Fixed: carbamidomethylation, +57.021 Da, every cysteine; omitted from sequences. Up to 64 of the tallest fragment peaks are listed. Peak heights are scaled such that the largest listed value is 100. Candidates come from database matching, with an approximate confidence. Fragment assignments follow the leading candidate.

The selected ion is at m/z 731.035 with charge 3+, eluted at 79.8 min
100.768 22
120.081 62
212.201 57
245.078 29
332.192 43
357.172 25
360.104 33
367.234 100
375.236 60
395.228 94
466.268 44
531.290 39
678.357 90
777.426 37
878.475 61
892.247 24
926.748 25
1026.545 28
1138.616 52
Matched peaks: a4+ 367.234 | b4+ 395.228 | y6+ 678.357 | immonium F 120.081 | y8+ 878.475 | y10+ 1138.616 | b5+ 466.268 | y3+ 332.192 | y5+ 531.290 | y7+ 777.426 | internal-DED 360.104 | internal-ED 245.078
Leading candidate: (pyro)-QLGLAEDEDVLFTVFAQGQK
Match confidence: fairly confident, 90%
Formula: C99H151N23O33; Theoretical neutral mass: 2190.0845 Da; Share of listed intensity explained: 74%; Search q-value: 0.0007; Protein's organism: Rattus norvegicus; Observed mass: 2190.083 Da; Residues whose order the peaks leave open: Q1-L4, E6-V10, L11-F12, A16-Q17, G18-K20

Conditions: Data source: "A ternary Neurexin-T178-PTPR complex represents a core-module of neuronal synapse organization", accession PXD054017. The study's record names Mus musculus and Rattus norvegicus. The proteins underwent trypsin digestion.